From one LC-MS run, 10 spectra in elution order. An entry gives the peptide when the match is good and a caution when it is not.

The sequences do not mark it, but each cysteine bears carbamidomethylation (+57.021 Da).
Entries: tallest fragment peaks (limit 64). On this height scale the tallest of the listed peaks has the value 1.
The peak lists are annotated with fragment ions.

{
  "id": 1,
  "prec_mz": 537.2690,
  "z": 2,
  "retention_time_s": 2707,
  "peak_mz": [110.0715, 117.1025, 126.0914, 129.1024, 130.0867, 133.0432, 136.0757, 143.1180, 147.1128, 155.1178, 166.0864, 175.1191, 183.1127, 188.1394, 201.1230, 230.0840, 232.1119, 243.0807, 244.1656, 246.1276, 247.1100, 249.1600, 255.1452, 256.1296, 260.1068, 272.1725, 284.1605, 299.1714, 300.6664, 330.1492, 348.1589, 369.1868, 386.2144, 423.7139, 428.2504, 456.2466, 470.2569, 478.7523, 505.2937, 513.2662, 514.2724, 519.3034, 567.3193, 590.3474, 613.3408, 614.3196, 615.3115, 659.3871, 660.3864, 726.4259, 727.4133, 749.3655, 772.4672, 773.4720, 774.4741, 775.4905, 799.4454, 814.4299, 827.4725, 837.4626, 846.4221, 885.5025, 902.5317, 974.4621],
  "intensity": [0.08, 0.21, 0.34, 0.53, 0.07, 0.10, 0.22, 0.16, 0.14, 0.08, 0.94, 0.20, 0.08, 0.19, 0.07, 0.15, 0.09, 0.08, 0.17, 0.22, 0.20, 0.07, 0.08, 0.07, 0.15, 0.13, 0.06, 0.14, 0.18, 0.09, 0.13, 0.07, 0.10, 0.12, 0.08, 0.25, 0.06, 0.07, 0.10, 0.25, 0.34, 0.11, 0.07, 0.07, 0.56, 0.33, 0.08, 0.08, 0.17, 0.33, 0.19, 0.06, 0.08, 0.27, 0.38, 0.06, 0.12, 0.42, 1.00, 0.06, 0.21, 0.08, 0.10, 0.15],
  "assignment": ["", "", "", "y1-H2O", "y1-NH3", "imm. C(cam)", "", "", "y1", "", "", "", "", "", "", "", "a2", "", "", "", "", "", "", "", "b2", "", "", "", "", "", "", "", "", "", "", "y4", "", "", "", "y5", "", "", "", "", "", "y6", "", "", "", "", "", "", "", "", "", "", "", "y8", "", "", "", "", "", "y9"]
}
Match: VCSITGPPDK
Probability correct: 0.95
Mass error: +1.1 ppm
Explained intensity: 21%
Bonds covered: 6 of 9
Observed mass: 1072.523 Da
Further peaks fit a co-eluting peptide: VM(+15.99)TIVQNPR (2+, m/z 537.29): 175.1191 y1, 247.1100 b2, 272.1725 y2, 348.1589 b3, 386.2144 y3, 514.2724 y4, 613.3408 y5, 726.4259 y6, 827.4725 y7

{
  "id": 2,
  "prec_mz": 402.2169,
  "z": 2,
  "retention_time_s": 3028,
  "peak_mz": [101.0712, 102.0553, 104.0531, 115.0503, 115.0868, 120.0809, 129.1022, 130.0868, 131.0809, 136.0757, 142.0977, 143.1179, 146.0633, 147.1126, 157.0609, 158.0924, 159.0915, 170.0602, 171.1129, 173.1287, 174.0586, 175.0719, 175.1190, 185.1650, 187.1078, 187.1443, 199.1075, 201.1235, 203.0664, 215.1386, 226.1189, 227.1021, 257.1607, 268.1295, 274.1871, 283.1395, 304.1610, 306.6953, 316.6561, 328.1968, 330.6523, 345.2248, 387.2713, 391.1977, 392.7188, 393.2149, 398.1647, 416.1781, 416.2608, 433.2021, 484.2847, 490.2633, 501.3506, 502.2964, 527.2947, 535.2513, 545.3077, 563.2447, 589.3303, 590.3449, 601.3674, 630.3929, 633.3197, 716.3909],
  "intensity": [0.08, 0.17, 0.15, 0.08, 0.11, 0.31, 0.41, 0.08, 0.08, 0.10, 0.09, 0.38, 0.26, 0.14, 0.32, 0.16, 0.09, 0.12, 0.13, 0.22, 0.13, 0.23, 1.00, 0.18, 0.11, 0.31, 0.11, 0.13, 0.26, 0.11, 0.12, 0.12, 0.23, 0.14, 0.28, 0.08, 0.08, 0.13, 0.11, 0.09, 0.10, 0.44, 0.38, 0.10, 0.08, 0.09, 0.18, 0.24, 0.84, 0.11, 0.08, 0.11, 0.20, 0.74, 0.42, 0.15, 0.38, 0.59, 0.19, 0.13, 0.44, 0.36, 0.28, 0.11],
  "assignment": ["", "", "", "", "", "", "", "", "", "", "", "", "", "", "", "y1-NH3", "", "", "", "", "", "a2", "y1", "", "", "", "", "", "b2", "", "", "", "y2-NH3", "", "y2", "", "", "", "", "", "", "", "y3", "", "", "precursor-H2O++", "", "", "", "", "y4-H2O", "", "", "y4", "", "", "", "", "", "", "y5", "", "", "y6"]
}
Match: SDVDLVR
Probability correct: 0.95
Mass error: +1.0 ppm
Explained intensity: 28%
Bonds covered: 6 of 6
Observed mass: 802.419 Da
Further peaks fit a co-eluting peptide: GDKDFPEAAVR (3+, m/z 402.20): 345.2248 y3, 416.1781 b4, 416.2608 y4, 545.3077 y5, 563.2447 b5

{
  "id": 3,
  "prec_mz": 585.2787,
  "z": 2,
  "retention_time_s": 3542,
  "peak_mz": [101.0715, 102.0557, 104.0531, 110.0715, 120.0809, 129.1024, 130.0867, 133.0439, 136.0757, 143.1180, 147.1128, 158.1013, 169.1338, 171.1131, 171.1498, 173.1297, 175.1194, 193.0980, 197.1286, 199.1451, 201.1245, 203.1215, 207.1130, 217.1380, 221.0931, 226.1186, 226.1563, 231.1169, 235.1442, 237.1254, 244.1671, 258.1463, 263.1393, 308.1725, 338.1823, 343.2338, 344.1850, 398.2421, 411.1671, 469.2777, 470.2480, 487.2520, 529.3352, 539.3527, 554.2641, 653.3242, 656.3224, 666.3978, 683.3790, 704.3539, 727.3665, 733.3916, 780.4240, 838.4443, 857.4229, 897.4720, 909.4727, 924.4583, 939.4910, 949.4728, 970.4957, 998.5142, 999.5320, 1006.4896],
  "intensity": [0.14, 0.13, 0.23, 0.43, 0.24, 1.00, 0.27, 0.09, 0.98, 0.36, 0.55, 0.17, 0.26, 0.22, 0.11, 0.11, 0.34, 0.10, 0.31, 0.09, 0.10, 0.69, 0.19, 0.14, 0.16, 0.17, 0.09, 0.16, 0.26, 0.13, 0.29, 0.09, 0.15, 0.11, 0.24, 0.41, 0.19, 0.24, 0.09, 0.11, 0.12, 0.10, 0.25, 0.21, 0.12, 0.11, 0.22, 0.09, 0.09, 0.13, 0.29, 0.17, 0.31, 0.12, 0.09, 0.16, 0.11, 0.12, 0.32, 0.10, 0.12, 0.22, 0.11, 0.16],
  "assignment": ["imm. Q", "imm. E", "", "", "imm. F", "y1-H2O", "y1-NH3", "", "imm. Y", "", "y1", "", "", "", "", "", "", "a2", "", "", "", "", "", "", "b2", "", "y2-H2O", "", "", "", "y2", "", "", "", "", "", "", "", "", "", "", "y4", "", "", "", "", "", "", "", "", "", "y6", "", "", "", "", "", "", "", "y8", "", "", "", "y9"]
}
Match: YGSEFVDQPK
Probability correct: 0.90
Mass error: +2.4 ppm
Explained intensity: 32%
Bonds covered: 6 of 9
Protein: Phosphatidylinositol-3-phosphatase SAC1 (DPMN_170007, A0A9D4DXT4)
Observed mass: 1168.543 Da

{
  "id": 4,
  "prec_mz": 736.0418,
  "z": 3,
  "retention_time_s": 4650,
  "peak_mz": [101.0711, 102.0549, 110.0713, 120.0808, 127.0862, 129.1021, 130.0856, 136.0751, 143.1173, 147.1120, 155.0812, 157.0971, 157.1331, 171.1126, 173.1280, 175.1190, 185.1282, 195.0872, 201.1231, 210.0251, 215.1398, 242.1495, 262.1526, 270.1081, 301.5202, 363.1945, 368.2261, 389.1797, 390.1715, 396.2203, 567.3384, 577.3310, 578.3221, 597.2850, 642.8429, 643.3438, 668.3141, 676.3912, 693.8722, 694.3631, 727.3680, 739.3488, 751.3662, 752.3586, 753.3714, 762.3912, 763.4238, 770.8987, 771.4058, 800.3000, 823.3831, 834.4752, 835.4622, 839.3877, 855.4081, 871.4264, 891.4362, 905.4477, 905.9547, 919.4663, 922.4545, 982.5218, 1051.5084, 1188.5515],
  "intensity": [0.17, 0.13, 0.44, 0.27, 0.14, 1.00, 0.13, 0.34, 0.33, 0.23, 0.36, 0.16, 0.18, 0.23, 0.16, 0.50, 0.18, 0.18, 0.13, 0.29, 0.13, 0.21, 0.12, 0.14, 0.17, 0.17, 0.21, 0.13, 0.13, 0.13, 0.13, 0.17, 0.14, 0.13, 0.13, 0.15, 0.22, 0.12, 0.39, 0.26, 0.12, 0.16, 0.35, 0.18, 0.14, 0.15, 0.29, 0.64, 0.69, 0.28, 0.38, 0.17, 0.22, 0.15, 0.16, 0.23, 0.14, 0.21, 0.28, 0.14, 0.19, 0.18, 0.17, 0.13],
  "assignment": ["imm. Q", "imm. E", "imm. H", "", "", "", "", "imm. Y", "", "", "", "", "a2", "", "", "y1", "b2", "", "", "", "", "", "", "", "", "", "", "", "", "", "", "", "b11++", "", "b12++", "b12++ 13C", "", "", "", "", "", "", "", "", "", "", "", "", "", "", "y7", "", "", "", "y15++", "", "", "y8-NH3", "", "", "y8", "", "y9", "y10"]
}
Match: ALLQAHDVVAHEVYGEEAVR
Probability correct: 0.60
Observed mass: 2205.104 Da

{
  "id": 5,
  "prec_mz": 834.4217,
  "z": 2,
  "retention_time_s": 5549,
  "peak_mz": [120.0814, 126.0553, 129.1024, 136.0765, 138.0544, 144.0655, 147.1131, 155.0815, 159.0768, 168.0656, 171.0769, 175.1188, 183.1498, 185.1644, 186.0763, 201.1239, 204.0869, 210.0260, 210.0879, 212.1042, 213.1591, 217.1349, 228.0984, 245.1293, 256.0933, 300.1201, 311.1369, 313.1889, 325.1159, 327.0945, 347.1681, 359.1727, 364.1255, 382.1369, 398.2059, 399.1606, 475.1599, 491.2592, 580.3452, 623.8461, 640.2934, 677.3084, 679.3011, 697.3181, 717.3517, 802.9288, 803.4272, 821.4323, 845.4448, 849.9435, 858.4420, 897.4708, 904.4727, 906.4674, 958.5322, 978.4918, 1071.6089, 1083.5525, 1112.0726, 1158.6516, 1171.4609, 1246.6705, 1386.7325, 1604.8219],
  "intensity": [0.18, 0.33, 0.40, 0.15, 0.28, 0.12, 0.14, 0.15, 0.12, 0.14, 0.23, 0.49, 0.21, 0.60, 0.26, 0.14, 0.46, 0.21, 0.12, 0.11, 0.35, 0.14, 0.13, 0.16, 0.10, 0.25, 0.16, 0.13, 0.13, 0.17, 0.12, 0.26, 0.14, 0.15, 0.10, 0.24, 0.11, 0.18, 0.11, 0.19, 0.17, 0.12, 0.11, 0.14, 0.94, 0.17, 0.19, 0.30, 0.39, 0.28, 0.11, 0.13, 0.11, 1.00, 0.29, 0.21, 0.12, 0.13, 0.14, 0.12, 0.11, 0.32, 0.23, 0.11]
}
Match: unassigned
Observed mass: 1666.829 Da

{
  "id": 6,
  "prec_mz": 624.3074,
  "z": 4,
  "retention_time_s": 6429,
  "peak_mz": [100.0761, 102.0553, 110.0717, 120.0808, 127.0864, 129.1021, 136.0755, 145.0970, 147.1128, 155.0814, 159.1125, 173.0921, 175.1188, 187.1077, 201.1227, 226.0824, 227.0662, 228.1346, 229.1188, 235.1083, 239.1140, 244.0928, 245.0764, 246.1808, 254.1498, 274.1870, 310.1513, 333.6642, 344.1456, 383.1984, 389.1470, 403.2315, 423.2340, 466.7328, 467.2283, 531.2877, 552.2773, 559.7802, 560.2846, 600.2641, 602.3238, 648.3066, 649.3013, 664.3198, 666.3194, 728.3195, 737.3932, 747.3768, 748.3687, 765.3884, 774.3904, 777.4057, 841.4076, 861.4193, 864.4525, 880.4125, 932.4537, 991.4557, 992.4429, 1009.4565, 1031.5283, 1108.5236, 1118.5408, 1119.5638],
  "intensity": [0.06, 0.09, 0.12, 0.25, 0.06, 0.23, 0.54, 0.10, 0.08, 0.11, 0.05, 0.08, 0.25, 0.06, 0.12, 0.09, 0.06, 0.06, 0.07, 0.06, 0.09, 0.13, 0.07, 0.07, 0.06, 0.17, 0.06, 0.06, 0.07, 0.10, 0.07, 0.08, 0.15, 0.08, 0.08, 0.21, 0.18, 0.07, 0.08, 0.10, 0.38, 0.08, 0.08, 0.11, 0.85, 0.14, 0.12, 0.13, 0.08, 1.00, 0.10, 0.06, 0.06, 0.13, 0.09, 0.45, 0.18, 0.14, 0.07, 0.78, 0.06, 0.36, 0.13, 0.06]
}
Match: no reliable match
Observed mass: 2493.200 Da

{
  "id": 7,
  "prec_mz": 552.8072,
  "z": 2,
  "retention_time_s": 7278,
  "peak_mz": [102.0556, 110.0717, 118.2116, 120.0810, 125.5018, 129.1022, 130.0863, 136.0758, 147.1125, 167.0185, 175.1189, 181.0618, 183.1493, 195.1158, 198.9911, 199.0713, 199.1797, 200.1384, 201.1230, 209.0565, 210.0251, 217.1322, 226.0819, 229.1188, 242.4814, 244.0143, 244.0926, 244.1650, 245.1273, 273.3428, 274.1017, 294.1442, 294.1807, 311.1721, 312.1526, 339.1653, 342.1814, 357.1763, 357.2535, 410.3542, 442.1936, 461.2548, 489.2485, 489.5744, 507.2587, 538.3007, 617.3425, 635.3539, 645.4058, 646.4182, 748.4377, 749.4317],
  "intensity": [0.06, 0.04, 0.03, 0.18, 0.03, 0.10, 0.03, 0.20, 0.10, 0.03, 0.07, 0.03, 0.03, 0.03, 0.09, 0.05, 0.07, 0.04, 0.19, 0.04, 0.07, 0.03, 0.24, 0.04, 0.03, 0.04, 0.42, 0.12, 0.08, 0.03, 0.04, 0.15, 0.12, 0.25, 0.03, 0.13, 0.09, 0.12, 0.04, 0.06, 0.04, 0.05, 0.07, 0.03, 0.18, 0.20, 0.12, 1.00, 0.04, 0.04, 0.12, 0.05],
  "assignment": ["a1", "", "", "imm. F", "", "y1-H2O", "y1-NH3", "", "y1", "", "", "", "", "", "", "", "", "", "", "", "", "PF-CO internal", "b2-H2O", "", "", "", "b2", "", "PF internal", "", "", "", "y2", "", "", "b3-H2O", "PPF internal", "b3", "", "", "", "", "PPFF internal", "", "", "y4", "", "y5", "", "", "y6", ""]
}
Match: ENILPPFFK
Probability correct: 0.95
Mass error: -1.5 ppm
Explained intensity: 56%
Bonds covered: 6 of 8
Protein: TOG domain-containing protein (DPMN_058383, A0A9D4HG22)
Observed mass: 1103.600 Da

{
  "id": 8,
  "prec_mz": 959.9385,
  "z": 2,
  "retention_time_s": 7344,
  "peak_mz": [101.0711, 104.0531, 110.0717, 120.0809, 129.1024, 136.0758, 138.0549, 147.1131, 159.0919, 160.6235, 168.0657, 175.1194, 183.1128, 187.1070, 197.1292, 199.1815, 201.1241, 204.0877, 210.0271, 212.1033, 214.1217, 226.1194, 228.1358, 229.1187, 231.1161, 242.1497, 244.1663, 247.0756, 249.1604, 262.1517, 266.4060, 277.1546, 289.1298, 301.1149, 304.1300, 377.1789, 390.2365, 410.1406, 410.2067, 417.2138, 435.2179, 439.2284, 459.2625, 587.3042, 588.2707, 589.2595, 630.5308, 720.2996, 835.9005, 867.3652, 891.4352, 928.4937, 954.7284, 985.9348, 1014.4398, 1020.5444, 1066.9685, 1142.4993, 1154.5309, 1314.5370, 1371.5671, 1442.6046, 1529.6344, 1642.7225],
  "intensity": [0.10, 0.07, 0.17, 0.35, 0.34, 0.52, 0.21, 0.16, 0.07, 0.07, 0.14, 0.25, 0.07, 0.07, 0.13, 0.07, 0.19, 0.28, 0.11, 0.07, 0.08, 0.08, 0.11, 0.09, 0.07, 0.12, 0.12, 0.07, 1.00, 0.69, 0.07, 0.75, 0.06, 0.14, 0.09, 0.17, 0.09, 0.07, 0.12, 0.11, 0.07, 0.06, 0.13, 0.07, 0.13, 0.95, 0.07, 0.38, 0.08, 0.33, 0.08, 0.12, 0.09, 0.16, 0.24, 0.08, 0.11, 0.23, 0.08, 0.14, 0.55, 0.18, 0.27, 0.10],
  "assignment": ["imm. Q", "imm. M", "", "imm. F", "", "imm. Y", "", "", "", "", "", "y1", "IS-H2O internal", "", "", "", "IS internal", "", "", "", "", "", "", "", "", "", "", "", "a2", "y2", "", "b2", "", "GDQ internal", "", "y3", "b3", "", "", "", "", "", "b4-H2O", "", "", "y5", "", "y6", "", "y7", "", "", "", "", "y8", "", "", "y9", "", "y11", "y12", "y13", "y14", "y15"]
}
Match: YIISAGGDQFFMPDDSR
Probability correct: 0.99
Mass error: +3.0 ppm
Explained intensity: 65%
Bonds covered: 13 of 16
Protein: Uncharacterized protein (DPMN_035212, A0A9D4RMP5)
Observed mass: 1917.862 Da

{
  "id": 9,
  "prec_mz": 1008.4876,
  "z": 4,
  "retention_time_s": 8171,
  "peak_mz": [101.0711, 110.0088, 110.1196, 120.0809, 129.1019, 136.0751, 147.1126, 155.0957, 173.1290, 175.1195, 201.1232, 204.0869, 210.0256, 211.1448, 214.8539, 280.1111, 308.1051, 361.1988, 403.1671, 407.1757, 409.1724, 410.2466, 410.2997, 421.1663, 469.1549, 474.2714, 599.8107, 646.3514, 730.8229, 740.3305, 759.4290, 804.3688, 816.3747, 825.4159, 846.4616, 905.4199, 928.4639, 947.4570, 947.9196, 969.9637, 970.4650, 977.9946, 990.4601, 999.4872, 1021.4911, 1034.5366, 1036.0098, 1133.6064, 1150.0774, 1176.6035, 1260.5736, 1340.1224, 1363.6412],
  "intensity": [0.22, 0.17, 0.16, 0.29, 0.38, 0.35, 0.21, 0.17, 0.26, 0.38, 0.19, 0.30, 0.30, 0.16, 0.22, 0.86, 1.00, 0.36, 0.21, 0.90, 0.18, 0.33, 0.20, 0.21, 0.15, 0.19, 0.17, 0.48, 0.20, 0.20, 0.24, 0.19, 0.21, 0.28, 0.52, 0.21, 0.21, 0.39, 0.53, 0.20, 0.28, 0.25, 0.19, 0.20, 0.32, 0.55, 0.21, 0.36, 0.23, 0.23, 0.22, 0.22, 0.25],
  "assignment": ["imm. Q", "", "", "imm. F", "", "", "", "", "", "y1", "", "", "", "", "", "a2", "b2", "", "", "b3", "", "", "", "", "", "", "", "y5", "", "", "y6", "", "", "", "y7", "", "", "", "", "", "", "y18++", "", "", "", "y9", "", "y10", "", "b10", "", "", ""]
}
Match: CFVVDVTINKNDVTQDLDASTGKFDDVSTSLTEIQR
Probability correct: 0.90
Mass error: -6.6 ppm
Explained intensity: 40%
Bonds covered: 10 of 35
Protein: Peptidase C45 hydrolase domain-containing protein (DPMN_192295, A0A9D3Y4J3)
Observed mass: 4029.921 Da

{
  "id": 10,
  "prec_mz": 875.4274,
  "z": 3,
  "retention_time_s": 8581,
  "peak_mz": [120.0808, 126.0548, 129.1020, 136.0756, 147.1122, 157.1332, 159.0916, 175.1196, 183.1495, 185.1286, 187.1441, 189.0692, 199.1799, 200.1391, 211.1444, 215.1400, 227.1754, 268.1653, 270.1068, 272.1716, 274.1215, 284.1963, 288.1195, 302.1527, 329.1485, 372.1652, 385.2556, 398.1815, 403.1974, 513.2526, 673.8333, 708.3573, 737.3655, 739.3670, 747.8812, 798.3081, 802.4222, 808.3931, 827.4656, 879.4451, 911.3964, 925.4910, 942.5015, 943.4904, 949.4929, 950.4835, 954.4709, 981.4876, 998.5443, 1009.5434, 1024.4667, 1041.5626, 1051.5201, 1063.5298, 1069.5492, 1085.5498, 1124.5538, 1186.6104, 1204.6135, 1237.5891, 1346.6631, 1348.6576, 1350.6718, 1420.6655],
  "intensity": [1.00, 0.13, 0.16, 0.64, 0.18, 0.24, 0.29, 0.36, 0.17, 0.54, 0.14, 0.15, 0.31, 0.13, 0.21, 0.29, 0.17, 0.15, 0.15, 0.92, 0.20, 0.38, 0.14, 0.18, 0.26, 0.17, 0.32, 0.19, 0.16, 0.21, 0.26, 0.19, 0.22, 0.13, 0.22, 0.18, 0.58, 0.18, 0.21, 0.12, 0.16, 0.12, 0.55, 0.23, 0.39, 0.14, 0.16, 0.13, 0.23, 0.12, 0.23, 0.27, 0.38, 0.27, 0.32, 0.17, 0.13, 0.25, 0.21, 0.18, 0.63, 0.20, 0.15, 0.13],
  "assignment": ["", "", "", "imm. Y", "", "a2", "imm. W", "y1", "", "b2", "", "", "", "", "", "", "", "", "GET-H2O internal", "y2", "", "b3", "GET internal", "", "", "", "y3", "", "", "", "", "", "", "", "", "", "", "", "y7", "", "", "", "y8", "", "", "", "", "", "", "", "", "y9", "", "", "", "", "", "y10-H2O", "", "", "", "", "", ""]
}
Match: ALVIGGETCM(+15.99)WGEYVDNTNLIPR
Probability correct: 0.90
Mass error: +7.4 ppm
Explained intensity: 32%
Bonds covered: 8 of 22
Protein: Beta-hexosaminidase (DPMN_048373, A0A9D4DDB0)
Observed mass: 2623.260 Da

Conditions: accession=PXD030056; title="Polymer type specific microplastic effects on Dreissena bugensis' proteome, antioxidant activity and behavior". Sample from Dreissena rostriformis bugensis. Sample details: material: digestive gland. The digest was prepared with trypsin. The instrument in this experiment was Q Exactive HF-X.